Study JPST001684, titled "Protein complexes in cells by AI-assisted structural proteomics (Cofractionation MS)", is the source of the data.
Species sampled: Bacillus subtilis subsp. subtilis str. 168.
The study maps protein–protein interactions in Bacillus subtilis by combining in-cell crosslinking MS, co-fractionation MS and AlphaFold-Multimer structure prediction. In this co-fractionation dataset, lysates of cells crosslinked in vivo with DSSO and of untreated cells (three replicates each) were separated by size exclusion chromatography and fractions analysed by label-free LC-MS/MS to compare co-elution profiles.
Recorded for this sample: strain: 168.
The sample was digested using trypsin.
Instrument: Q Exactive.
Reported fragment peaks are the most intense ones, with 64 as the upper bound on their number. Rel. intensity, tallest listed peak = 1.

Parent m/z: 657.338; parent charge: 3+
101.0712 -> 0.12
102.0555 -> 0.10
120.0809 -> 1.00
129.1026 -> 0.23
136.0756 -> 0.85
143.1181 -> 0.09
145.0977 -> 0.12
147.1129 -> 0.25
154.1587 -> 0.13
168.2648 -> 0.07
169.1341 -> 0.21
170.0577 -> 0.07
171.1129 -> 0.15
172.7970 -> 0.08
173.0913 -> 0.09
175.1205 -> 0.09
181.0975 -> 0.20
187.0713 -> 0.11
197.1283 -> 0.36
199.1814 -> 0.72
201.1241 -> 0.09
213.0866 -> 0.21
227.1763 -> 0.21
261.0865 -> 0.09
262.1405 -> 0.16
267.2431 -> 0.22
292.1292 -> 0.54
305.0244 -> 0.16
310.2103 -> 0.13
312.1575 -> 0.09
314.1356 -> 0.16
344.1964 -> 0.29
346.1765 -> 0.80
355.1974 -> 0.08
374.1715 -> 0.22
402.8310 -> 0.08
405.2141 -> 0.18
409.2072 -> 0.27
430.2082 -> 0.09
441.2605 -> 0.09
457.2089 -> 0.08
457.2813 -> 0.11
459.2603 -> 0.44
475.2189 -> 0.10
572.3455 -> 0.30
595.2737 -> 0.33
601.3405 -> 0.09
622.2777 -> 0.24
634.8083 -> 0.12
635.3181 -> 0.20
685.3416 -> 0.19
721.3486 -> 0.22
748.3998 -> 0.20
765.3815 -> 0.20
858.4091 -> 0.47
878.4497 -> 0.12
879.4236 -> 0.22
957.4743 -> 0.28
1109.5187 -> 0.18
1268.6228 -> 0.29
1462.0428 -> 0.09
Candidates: {"YQLPVFITENGLGEFDK": "almost certain, 99%"}
PTMs: none; Elemental formula: C92H136N20O28; Calculated mass: 1968.9833 Da; Share of listed intensity explained: 40%; Neutral mass: 1968.992 Da
Fragment ions:
  147.1129 y1
  262.1405 y2
  409.2072 y3
  595.2737 y5
  765.3815 y7
  879.4236 y8
  1109.5187 y10
  685.3416 y12++
  292.1292 b2
  405.2141 b3
  601.3405 b5
  748.3998 b6
  129.1026 y1-H2O
  344.1964 internal PVF
  457.2813 internal LPVF
  101.0712 Q immonium
  102.0555 E immonium
  120.0809 F immonium
  136.0756 Y immonium